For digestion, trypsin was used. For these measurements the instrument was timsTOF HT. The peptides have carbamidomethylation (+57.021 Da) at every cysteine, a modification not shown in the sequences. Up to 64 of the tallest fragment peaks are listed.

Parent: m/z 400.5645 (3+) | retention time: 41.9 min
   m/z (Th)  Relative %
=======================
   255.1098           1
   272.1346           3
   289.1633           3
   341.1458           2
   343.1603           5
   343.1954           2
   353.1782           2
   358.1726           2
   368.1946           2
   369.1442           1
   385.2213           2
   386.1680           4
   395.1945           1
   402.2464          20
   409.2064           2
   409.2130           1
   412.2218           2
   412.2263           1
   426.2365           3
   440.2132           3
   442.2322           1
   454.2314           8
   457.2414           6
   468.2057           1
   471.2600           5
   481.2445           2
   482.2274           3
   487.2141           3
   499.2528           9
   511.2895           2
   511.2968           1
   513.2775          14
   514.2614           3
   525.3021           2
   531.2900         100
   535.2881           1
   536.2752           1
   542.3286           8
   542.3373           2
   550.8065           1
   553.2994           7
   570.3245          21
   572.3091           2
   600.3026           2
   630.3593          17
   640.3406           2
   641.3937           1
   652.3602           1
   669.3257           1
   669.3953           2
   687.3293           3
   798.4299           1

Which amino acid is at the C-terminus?
Arginine (R)

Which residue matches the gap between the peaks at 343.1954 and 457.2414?
Taking the difference yields 114.0460, in agreement with asparagine (N), residue mass 114.0429.

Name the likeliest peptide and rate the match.
VKDNLVELNR - 99%

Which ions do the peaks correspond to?
272.13 [y2-NH3] | 289.16 [y2] | 343.16 [internal-DNL] | 343.20 [b3] | 358.17 [internal-KDN] | 385.22 [y3-NH3] | 402.25 [y3] | 440.21 [b4-NH3] | 442.23 [internal-DNLV] | 457.24 [b4] | 471.26 [internal-KDNL] | 513.28 [b9^2] | 514.26 [y4-NH3] | 531.29 [y4] | 542.33 [a5] | 550.81 [y9^2] | 553.30 [b5-NH3] | 570.32 [b5] | 630.36 [y5] | 652.36 [b6-NH3] | 669.40 [b6] | 798.43 [b7]

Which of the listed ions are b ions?
b3, b4, b5, b6, b7 and b9.

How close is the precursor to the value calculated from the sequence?
The computed m/z is 400.5629; the error is therefore +3.9 ppm.

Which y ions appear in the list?
y2, y3, y4, y5 and y9.

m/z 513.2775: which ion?
The peak at m/z 513.2775 comes from b9^2, that is, the first 9 residues (VKDNLVELN), charge 2+.